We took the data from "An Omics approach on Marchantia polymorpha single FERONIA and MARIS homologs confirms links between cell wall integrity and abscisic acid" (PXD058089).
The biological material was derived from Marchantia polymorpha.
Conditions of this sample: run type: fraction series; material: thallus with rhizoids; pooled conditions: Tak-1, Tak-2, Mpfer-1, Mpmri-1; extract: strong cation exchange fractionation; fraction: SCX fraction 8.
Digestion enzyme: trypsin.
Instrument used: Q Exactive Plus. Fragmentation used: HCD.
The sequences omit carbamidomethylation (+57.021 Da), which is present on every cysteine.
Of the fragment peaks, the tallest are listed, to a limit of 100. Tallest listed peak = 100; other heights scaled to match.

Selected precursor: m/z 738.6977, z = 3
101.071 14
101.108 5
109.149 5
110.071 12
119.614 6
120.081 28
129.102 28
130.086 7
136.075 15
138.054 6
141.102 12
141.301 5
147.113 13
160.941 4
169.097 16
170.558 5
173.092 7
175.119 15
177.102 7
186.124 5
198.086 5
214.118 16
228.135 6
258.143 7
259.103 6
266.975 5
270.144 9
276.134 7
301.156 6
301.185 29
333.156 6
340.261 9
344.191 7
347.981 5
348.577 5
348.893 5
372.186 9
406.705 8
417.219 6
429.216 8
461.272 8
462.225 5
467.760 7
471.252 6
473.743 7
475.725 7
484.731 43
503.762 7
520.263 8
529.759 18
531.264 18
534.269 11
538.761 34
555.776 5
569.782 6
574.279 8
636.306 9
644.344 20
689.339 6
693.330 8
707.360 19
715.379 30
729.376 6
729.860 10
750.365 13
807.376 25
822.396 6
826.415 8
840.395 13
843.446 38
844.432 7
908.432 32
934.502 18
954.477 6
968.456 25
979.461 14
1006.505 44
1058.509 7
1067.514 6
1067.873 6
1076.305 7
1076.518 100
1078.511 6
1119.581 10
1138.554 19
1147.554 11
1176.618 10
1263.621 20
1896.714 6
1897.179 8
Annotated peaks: y12 at 1076.518; y21-H2O++ at 1006.505; b9++ at 484.731; y12++ at 538.761; y10 at 908.432; y1-H2O at 129.102; imm. F at 120.081; b9 at 968.456; y9 at 807.376; b11 at 1138.554; y12-H2O++ at 529.759; int. AP at 169.097; y11 at 979.461; imm. Q at 101.071; y8 at 750.365; b8 at 840.395; y1 at 147.113; imm. H at 110.071; int. AP-CO at 141.102; b10++ at 534.269; y13 at 1147.554; b6 at 636.306; int. PAT at 270.144; int. QSVG at 372.186; b7 at 693.330; y5 at 461.272; y13++ at 574.279; int. AT at 173.092; int. FQ at 276.134; b9-H2O++ at 475.725; y1-NH3 at 130.086; int. LSG at 258.143; y12-H2O at 1058.509; b10 at 1067.514; b8-H2O at 822.396; b11++ at 569.782; int. QV at 228.135; int. GFQ at 333.156; imm. K at 101.108; y2-H2O at 186.124
Rank 1: SPHQSVGFQVAPATGSSDLSGGK (firm, 99%)
Mods: none
Formula: C94H148N28O34
Calculated mass: 2213.0713 Da
Precursor mass error: -0.0 ppm
Bonds covered: 12 of 22
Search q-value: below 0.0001
Protein: protein-serine/threonine phosphatase (AXG93_2886s1260, A0A176WPF6)
Neutral mass: 2213.071 Da
Residues whose order the peaks leave open: S1-V6, S16-D18, L19-G22